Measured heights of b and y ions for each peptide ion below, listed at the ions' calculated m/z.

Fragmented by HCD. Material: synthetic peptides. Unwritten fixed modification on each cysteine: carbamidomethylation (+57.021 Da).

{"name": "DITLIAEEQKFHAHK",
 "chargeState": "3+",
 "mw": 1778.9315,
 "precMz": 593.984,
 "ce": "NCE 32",
 "m_z": [776.418,669.352,612.810,229.118,725.894,330.166,147.113,767.431,284.172,639.336,492.268,577.291,1224.612,355.209,1024.532,1153.575,895.490,512.770,443.250,448.248],
 "y": [1.00,0.85,0.58,0.57,0.35,0.32,0.31,0.24,0.24,0.17,0.17,0.16,0.15,0.12,0.11,0.09,0.07,0.07,0.05,0.03],
 "assignment": ["y13++","y11++","y10++","b2","y12++","b3","y1","y6","y2","y5","y4","y9++","y10","y3","y8","y9","y7","y8++","b4","y7++"]}

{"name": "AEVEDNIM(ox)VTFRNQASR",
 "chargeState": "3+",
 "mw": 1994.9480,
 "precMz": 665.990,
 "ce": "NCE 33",
 "m_z": [201.087,848.907,898.441,784.386,726.872,613.309,175.119,300.155,539.791,669.851,490.257,439.733,575.290,429.198,262.151],
 "y": [1.00,0.84,0.62,0.60,0.33,0.29,0.16,0.15,0.14,0.14,0.14,0.05,0.05,0.02,0.01],
 "assignment": ["b2","y14++","y15++","y13++","y12++","y10++","y1","b3","y9++","y11++","y8++","y7++","y5","b4","y2"]}

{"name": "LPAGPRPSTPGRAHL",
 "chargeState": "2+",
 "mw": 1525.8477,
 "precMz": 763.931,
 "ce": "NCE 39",
 "m_z": [707.389,935.506,269.161,698.384,594.336,594.833,650.373,211.144,592.357,340.198],
 "y": [1.00,0.68,0.41,0.30,0.29,0.21,0.18,0.12,0.11,0.11],
 "assignment": ["y14++","y9","y2","b14++","b12++","y11++","y6","b2","b6","y3"]}

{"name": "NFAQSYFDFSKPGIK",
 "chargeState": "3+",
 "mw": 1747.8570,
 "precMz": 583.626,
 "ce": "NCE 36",
 "m_z": [414.271,262.119,891.493,629.398,776.466,1038.562,333.156,542.366,147.113,1288.657,519.785,1201.625,388.737,317.218,644.832,446.250,260.197,601.316,744.380,548.246,708.862,461.214,315.203],
 "y": [1.00,0.29,0.26,0.23,0.21,0.21,0.16,0.12,0.12,0.10,0.09,0.07,0.06,0.05,0.05,0.04,0.04,0.03,0.02,0.01,0.01,0.01,0.01],
 "assignment": ["y4","b2","y8","y6","y7","y9","b3","y5","y1","y11","y9++","y10","y7++","y3","y11++","y8++","y2","y10++","y13++","b5","y12++","b4","y6++"]}

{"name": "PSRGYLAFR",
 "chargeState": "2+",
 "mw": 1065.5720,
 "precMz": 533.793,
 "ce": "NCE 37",
 "m_z": [175.119,726.393,745.399,674.362,485.267,892.468,341.193,506.309,561.278,441.751,393.224,669.372,185.092,322.187,337.685,373.203,446.737,398.215,281.143,969.526,335.190],
 "y": [1.00,0.64,0.52,0.25,0.18,0.17,0.16,0.15,0.14,0.14,0.14,0.12,0.11,0.09,0.05,0.05,0.05,0.03,0.02,0.01,0.01],
 "assignment": ["y1","y6","b7","b6","y8++","b8","b3","y4","b5","y7++","y3","y5","b2","y2","b6++","b7++","b8++","b4","b5++","y8","y5++"]}

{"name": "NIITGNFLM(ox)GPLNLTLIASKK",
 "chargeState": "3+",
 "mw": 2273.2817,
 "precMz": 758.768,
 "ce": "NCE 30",
 "m_z": [228.134,1024.085,967.543,1254.778,917.019,433.277,341.218,1401.813,831.487,1197.757,147.113,546.361,362.240,701.410,760.493,888.508,757.952,987.620,442.266,1514.897,659.445,627.893,873.577,599.382,275.208],
 "y": [1.00,0.71,0.59,0.36,0.30,0.29,0.26,0.17,0.16,0.15,0.14,0.13,0.12,0.12,0.12,0.11,0.10,0.10,0.08,0.07,0.06,0.06,0.06,0.04,0.04],
 "assignment": ["b2","y19++","y18++","y12","y17++","y4","b3","y13","y15++","y11","y1","y5","y3","y13++","y7","y16++","y14++","y9","b4","y14","y6","y12++","y8","y11++","y2"]}

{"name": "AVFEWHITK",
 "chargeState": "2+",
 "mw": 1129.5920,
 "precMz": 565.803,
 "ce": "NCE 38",
 "m_z": [684.383,498.303,171.113,960.494,813.425,248.160,361.245,147.113,480.751,318.181,770.362,447.224,342.695],
 "y": [1.00,0.87,0.83,0.82,0.62,0.61,0.54,0.48,0.16,0.16,0.10,0.08,0.06],
 "assignment": ["y5","y4","b2","y7","y6","y2","y3","y1","y7++","b3","b6","b4","y5++"]}

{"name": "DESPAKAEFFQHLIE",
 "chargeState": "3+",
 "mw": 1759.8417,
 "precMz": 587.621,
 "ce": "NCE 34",
 "m_z": [245.077,148.060,758.893,715.377,694.318,261.145,332.109,511.287,786.414,750.859,639.346,631.332,1133.563,828.373,933.483,666.851,1250.569,1062.526,975.442,699.331,393.711,374.229,807.402,1261.658,561.759,467.245,414.690,1122.510,500.199,1332.695],
 "y": [1.00,0.45,0.22,0.22,0.16,0.16,0.16,0.12,0.09,0.07,0.07,0.06,0.05,0.05,0.05,0.04,0.03,0.03,0.02,0.02,0.02,0.02,0.01,0.01,0.01,0.01,0.01,0.01,0.01,0.01],
 "assignment": ["b2","y1","y13++","y12++","b12++","y2","b3","y4","y6","b13++","y5","y10++","y9","b8","y7","y11++","b11","y8","b9","b7","y6++","y3","b14++","y10","b10++","y7++","b8++","b10","b5","y11"]}

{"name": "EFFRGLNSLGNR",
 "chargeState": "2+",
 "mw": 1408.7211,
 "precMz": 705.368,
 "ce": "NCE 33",
 "m_z": [640.847,830.448,175.119,277.118,660.342,1235.617,580.288,951.468,546.299,864.436,1064.552,1121.574,346.183,459.267],
 "y": [1.00,0.89,0.79,0.33,0.29,0.26,0.24,0.20,0.14,0.12,0.12,0.12,0.08,0.08],
 "assignment": ["y11++","y8","y1","b2","y6","b11","b4","b8","y5","b7","b9","b10","y3","y4"]}

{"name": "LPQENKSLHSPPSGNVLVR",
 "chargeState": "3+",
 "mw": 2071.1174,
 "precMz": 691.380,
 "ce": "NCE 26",
 "m_z": [469.775,938.542,567.799,1134.590,841.489,524.283,931.498,1025.574,867.468,513.291,616.325,1047.558,421.248,211.144,175.119,802.947,468.245,581.820,910.499,797.415,657.404],
 "y": [1.00,0.39,0.39,0.25,0.18,0.18,0.15,0.14,0.08,0.08,0.07,0.05,0.05,0.04,0.04,0.04,0.04,0.03,0.02,0.01,0.01],
 "assignment": ["y9++","y9","b10++","b10","y8","b9++","y17++","y10","y16++","y10++","b11++","b9","y8++","b2","y1","y15++","b4","y11++","b8","b7","y6"]}